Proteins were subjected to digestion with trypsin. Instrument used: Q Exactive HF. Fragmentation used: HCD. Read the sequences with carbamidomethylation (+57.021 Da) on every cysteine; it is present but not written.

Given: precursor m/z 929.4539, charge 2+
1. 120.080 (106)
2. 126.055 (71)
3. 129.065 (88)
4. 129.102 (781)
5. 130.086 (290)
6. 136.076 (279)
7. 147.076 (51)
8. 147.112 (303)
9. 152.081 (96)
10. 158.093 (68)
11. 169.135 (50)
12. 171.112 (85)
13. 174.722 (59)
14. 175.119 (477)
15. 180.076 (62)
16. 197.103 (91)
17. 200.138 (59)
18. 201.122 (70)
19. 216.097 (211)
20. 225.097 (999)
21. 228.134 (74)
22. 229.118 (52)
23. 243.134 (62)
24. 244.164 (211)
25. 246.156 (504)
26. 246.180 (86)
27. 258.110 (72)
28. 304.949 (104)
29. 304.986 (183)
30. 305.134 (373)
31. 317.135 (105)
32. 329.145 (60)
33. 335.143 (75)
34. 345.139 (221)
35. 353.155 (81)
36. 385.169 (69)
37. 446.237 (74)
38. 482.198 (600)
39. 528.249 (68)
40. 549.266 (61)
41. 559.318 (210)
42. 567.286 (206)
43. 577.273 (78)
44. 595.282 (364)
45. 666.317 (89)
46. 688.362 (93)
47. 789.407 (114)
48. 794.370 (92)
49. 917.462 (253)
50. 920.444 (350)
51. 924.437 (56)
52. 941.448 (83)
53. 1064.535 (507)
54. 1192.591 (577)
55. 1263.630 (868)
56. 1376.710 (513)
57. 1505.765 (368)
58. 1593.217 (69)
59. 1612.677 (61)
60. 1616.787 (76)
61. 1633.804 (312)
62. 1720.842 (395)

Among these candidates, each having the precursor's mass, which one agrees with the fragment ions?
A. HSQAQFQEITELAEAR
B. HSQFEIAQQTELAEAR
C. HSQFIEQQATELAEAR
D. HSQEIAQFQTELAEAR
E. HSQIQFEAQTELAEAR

Answer D: HSQEIAQFQTELAEAR. Matched ions (b and y): 11 for A, 13 for B, 11 for C, 21 for D and 13 for E.

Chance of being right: 0.99
Peaks accounted for:
- imm(F), 120.080
- y_1-NH3, 158.093
- y_1, 175.119
- a_2, 197.103
- internal-SQ, 216.097
- b_2, 225.097
- internal-EI, 243.134
- y_2, 246.156
- internal-QE, 258.110
- b_3-H2O, 335.143
- internal-SQE, 345.139
- b_3, 353.155
- y_4, 446.237
- b_4, 482.198
- y_5, 559.318
- a_5, 567.286
- b_5-H2O, 577.273
- b_5, 595.282
- b_6, 666.317
- y_6, 688.362
- y_7, 789.407
- b_7, 794.370
- y_8, 917.462
- p-H2O 2+, 920.444
- b_8, 941.448
- y_9, 1064.535
- y_10, 1192.591
- y_11, 1263.630
- y_12, 1376.710
- y_13, 1505.765
- y_14-NH3, 1616.787
- y_14, 1633.804
- y_15, 1720.842